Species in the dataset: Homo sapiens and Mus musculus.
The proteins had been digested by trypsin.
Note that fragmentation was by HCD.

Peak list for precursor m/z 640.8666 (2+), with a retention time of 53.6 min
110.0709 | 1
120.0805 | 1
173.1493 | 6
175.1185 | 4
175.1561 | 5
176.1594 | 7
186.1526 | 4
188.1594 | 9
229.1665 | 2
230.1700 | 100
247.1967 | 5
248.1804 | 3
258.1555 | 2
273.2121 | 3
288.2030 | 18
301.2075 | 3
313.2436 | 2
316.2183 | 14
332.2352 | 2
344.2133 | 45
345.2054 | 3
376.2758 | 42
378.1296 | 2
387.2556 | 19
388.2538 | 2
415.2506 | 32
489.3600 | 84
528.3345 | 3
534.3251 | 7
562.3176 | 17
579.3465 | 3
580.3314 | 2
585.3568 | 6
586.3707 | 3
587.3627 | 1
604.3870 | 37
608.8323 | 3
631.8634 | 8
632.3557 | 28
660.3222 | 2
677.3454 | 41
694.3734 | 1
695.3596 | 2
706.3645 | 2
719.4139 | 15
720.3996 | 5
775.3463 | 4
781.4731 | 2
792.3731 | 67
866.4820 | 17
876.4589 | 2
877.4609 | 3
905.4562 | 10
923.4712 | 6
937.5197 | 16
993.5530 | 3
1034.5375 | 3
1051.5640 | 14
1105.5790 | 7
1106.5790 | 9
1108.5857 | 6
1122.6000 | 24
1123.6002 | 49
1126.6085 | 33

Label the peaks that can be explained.
y1 (376.2758) | y2 (489.3600) | y3 (604.3870) | y4 (719.4139) | y5 (866.4820) | y6 (937.5197) | b1 (344.2133) | b2 (415.2506) | b3 (562.3176) | b4 (677.3454) | b5 (792.3731) | b6 (905.4562) | y3-H2O (586.3707) | y3-NH3 (587.3627) | b4-NH3 (660.3222) | b5-NH3 (775.3463) | a1 (316.2183) | a2 (387.2556) | a3 (534.3251) | a6 (877.4609) | prec-H2O++ (631.8634) | prec-NH3++ (632.3557) | internal-FDD (378.1296) | immonium F (120.0805) | tag ion (230.1700)

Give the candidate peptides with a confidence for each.
(tmt)-NAFDDLK(tmt)
Reliability: 0.99

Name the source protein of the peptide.
Leucine-rich repeat-containing protein 4B (LRRC4B, Q9NT99, Homo sapiens), residues 271 to 277; the same sequence is also encoded elsewhere (other genes: 1).

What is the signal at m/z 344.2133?
That's b1 at m/z 344.2133, in other words the first residue (N), charge 1+.

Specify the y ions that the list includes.
y1, y2, y3, y4, y5 and y6.

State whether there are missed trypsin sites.
The peptide contains none.